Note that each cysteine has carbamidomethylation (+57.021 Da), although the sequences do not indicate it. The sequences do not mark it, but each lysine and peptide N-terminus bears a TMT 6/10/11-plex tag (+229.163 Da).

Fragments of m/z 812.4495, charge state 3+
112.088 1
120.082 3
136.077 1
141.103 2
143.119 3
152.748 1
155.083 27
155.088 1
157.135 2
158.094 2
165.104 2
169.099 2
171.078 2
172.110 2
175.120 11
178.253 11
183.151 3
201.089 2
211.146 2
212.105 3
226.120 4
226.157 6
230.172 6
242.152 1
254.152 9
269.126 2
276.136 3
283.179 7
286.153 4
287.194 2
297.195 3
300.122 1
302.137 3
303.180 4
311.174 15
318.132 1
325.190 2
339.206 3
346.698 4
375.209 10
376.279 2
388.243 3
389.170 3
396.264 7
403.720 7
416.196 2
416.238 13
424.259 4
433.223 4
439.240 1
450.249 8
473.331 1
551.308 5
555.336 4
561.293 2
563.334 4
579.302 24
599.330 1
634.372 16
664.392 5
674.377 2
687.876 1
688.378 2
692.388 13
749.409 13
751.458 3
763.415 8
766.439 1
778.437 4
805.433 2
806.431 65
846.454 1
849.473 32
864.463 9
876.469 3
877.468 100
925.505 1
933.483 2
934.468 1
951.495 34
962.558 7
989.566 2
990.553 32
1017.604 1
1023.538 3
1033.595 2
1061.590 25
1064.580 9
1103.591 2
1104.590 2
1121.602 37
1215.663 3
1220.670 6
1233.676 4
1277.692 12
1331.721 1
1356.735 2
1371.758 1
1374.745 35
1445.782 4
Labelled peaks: 112.09 imm R-17, 120.08 imm F, 136.08 imm Y, 141.10 internal AP-28, 155.08 internal PG, 158.09 y1-17, 169.10 internal AP, 175.12 y1, 201.09 internal EA, 226.12 internal APG, 230.17 tag ion, 242.15 internal GAI, 254.15 internal PGV, 276.14 internal FQ, 286.15 y2-17, 287.19 b1, 300.12 internal STE-18, 302.14 internal TEA, 303.18 y2, 311.17 internal PGVG, 318.13 internal STE, 325.19 internal APGV, 339.21 internal IAPG, 388.24 a2, 389.17 internal STEA, 416.24 b2, 424.26 internal PGVGI, 433.22 y3-17, 450.25 y3, 551.31 a3, 561.29 b3-18, 563.33 y4, 579.30 b3, 634.37 y5, 664.39 a4, 674.38 b4-18, 687.88 y13(2+), 688.38 y13(2+)+i, 692.39 b4, 749.41 b5, 763.42 y6, 778.44 a6, 806.43 b6, 846.45 y7-18, 849.47 a7, 864.46 y7, 877.47 b7, 933.48 y8-18, 934.47 y8-17, 951.50 y8, 962.56 a8, 990.55 b8, 1033.60 a9, 1061.59 b9, 1064.58 y9, 1103.59 y10-18, 1104.59 y10-18+i, 1121.60 y10, 1215.66 b11, 1220.67 y11, 1277.69 y12, 1356.74 y13-18, 1371.76 b13, 1374.75 y13, 1445.78 y14
Rank 1: GEYLGGAIAPGVGISTEALFQR
P(correct): 99%
Could also be: -
Calculated mass: 2434.3059 Da | Share of listed intensity explained: 86% | Backbone bonds with an ion: 21 of 21 | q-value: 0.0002 | Protein match: Type III pantothenate kinase (coaX, B8FZE5) | Organism: Desulfitobacterium hafniense | Observed mass: 2434.327 Da | Residues whose order the peaks leave open: none

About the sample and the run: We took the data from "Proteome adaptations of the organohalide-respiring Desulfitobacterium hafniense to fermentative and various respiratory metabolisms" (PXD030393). Sample species: Desulfitobacterium hafniense DCB-2. Recorded for this sample: strain: DCB-2; material: cells; extract: OFF-Gel peptide fraction; fraction: 02. Digestion was done with trypsin. Data were collected with HCD fragmentation on Orbitrap Fusion Lumos.